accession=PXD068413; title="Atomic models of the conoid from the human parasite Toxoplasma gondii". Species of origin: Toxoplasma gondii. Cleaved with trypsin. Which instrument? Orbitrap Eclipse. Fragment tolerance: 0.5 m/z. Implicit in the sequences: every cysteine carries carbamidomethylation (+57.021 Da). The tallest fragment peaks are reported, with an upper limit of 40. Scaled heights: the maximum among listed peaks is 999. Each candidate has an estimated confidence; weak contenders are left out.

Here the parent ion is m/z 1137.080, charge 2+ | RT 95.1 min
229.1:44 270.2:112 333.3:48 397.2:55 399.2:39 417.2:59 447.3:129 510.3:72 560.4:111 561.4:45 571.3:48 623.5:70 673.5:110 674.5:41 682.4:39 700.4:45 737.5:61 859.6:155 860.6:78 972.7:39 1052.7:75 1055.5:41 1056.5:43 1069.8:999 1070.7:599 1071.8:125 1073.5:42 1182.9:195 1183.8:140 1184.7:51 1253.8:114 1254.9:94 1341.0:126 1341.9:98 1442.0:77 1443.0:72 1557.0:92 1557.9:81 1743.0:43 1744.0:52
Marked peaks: 333.3 y3 | 447.3 y4 | 560.4 y5 | 673.5 y6 | 859.6 y8 | 972.7 y9 | 1069.8 y10 | 1182.9 y11 | 1253.8 y12 | 1341.0 y13 | 1442.0 y14 | 1557.0 y15 | 1743.0 y17 | 417.2 b4 | 229.1 y2-NH3 | 1052.7 y10-NH3 | 270.2 b3-H2O | 399.2 b4-H2O | 571.3 b6-NH3 | 700.4 b7-NH3 | 1073.5 b11-H2O | 561.4 y5 isotope | 674.5 y6 isotope | 860.6 y8 isotope | 1070.7 y10 isotope | 1183.8 y11 isotope | 1254.9 y12 isotope | 1341.9 y13 isotope | 1443.0 y14 isotope | 1557.9 y15 isotope | 1744.0 y17 isotope
Likeliest peptide: STVENGEDTSALPLGELLNSVK
ID confidence: 99%
Alternative assignments: -
PTMs: none
Elemental formula: C96H161N25O38
Calculated mass: 2272.1434 Da
Explained intensity: 88%
Bond coverage: 14 of 21
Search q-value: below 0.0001
Source protein: Uncharacterized protein (TGME49_295420, A0A125YIK6)
Organism: Toxoplasma gondii
Neutral mass: 2272.145 Da